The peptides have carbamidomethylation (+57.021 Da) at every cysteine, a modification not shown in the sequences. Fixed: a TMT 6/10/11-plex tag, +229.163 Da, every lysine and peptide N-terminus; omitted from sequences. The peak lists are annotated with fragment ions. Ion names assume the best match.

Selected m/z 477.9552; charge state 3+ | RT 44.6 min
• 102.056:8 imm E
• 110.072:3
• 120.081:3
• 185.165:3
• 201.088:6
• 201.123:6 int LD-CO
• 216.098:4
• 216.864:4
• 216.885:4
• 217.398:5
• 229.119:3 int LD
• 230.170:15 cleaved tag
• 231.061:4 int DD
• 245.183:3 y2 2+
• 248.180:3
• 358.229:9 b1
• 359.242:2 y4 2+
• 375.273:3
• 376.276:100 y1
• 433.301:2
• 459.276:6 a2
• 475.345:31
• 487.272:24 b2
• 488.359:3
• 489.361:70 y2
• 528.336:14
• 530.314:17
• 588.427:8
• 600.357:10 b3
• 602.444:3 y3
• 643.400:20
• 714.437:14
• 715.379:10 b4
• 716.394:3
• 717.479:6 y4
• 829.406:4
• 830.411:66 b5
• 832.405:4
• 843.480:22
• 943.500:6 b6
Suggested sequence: QELDDILK
P(correct): 0.99
Monoisotopic mass: 1430.8386 Da | Precursor error: +3.6 ppm | Explained intensity: 66% | Backbone bonds with an ion: 7 of 7 | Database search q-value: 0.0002 | Neutral mass: 1430.844 Da | Order not fixed by the main ion series: none
Probable second peptide in the scan: QTALAELVK, charge 3, m/z 477.64; its peaks: 475.345 y2; 530.314 b3; 588.427 y3; 643.400 b4; 714.437 b5; 843.480 b6

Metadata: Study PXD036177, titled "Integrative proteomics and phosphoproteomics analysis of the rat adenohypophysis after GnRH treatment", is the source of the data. Sample organism: Rattus norvegicus. Recorded for this sample: material: adenohypophysis; multiplexed conditions: negative control and GnRH (gonadorelin) treated. The proteins underwent trypsin digestion. MS/MS on Q Exactive HF, fragmentation by HCD.